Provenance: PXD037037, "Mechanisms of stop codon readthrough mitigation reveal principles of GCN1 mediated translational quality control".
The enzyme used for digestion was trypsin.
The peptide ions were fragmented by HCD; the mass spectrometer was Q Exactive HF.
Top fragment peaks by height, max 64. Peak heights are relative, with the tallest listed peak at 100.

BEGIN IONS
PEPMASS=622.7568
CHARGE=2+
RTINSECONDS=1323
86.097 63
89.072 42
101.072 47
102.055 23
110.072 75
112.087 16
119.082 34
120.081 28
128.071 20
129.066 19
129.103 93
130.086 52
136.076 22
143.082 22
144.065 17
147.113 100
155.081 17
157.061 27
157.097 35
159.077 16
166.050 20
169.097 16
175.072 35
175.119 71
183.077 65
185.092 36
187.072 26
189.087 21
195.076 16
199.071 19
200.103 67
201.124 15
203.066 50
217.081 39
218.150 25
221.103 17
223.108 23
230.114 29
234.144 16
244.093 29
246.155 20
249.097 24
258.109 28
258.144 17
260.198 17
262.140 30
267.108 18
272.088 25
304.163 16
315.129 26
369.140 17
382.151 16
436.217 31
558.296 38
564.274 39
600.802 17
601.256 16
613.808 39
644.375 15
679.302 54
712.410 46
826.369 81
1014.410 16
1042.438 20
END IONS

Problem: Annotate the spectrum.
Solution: 175.119: y1 +R, 436.217: y4 +SSS, 564.274: y5 +Q, 679.302: y6 +D, 826.369: y7 +F, 1042.438: y9 +SE, 203.066: b2 +SD, 272.088: b3-H2O, 175.072: a2, 101.072: imm(Q), 102.055: imm(E), 112.087: imm(R-NH3), 120.081: imm(F)

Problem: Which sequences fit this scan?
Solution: SDSEFDQSSSR
Probability: 99%
Lower-ranked matches: nothing close